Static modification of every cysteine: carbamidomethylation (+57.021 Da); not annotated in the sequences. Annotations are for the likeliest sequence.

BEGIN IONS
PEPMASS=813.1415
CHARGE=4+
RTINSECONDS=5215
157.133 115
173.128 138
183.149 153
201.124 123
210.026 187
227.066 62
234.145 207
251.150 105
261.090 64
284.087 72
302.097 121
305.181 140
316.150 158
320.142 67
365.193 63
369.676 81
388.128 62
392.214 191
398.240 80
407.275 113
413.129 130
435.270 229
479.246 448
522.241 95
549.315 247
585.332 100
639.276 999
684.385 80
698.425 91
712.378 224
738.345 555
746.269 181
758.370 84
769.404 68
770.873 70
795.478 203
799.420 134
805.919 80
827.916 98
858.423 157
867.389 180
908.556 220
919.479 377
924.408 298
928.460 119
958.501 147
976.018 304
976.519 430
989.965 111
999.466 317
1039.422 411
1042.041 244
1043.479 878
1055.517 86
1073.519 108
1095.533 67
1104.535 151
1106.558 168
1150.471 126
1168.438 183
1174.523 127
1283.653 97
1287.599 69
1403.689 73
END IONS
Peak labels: 234.145 y2 +SK, 305.181 y3 +A, 392.214 y4 +S, 479.246 y5 +S, 639.276 y6 +C, 320.142 y6^2, 738.345 y7 +V, 369.676 y7^2, 867.389 y8 +E, 924.408 y9 +G, 1055.517 y19^2, 435.270 b4, 549.315 b5 +N, 712.378 b6 +Y, 928.460 b8 +SE, 1043.479 b9 +D, 522.241 b9^2, 919.479 b16^2, 976.018 b17^2 +L, 1150.471 y11-18, 989.965 y18-18^2, 1095.533 y20-17^2, 157.133 a2, 407.275 a4, 684.385 a6, 173.128 int TV-28, 201.124 int TV, 251.150 int LH, 261.090 int ME, 284.087 int EN(deam)G-18, 302.097 int EN(deam)G, 365.193 int LHN, 976.519 b17^2 M+1
First choice: AILHNYSEDPITVRVELMEN(deam)GEVCSSASK - 0.90
Monoisotopic mass: 3248.5329 Da | Bond coverage: 16 of 28 | Observed mass: 3248.537 Da

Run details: Organism: Salmo salar. Experimental condition: material: blood plasma. Peptides were produced with trypsin as the protease. Instrument of acquisition: Q Exactive.